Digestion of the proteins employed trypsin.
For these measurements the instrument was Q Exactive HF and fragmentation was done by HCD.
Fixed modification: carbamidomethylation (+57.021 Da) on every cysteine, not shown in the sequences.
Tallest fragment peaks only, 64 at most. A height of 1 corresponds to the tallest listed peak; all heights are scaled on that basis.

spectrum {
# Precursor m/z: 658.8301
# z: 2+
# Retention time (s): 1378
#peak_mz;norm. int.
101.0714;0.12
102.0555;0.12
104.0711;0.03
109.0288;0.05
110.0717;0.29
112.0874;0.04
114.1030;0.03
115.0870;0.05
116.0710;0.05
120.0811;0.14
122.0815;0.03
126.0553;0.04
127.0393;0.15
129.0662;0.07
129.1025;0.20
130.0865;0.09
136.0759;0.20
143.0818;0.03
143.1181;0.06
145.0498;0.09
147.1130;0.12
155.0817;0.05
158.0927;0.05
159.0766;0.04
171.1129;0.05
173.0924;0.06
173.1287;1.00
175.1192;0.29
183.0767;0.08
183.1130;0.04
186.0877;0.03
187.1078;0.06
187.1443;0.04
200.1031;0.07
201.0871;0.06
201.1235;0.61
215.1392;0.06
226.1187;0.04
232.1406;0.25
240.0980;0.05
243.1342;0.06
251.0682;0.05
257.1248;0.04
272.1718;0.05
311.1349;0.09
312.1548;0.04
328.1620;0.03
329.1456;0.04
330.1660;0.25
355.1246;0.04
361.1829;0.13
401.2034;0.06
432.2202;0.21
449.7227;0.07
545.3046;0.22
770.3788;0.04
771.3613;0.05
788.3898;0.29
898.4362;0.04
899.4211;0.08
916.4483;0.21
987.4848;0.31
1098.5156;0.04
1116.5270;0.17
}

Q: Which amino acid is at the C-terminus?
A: Arginine (R).

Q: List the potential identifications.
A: SLEAQENLAEGR
Confidence: near certain

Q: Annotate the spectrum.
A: 175.1192 (y1) | 232.1406 (y2) | 361.1829 (y3) | 432.2202 (y4) | 545.3046 (y5) | 788.3898 (y7) | 916.4483 (y8) | 987.4848 (y9) | 1116.5270 (y10) | 201.1235 (b2) | 330.1660 (b3) | 401.2034 (b4) | 158.0927 (y1-17) | 770.3788 (y7-18) | 771.3613 (y7-17) | 898.4362 (y8-18) | 899.4211 (y8-17) | 449.7227 (y8-18^2+) | 1098.5156 (y10-18) | 183.1130 (b2-18) | 312.1548 (b3-18) | 173.1287 (a2) | 173.0924 (int(EA-28)) | 183.0767 (int(EA-18)) | 200.1031 (int(AQ)) | 201.0871 (int(EA)) | 215.1392 (int(LE-28)) | 243.1342 (int(LE)) | 311.1349 (int(EAQ-18)) | 329.1456 (int(EAQ)) | 101.0714 (immonium Q) | 102.0555 (immonium E) | 112.0874 (immonium R-17)